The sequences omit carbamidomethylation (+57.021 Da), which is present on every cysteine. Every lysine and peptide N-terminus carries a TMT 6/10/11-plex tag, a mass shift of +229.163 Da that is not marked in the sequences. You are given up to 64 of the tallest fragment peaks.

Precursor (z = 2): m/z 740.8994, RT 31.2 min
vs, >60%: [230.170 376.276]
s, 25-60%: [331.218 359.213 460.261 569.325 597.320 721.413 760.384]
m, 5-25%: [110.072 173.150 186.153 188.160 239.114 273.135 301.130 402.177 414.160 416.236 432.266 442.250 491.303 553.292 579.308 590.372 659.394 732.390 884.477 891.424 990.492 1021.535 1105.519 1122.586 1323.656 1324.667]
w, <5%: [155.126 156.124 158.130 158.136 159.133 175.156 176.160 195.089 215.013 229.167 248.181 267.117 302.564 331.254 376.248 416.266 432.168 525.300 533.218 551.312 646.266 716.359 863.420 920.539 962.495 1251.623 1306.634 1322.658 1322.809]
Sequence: ETHYMVDK (99%)
PTMs: only the fixed ones
Chemical formula: C60[13C]8H107N13[15N]2O19S
Precursor error: +3.0 ppm
Intensity explained: 82%
Backbone bonds with an ion: 7 of 7
Protein's organism: Mus musculus
Neutral mass: 1479.784 Da
Marked peaks:
230.170  cleaved tag
376.276  y1
597.320  b3
359.213  b1
460.261  b2
760.384  b4
721.413  y4
569.325  a3
331.218  a1
884.477  y5
491.303  y2
590.372  y3
891.424  b5
239.114  internal-TH
732.390  prec-NH3^2+
1105.519  b7
110.072  Imm-H
432.266  a2
402.177  internal-THY
301.130  internal-HY
990.492  b6
1122.586  y7
1021.535  y6
579.308  b3-H2O
273.135  internal-HY-CO
442.250  b2-H2O
962.495  a6
533.218  internal-THYM
432.168  internal-HYM

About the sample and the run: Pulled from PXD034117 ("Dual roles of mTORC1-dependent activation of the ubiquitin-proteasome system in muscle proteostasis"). In terms of species, the sample is from Mus musculus. Recorded for this sample: material: skeletal muscle. Digestion was done with trypsin. Spectra from Q Exactive HF.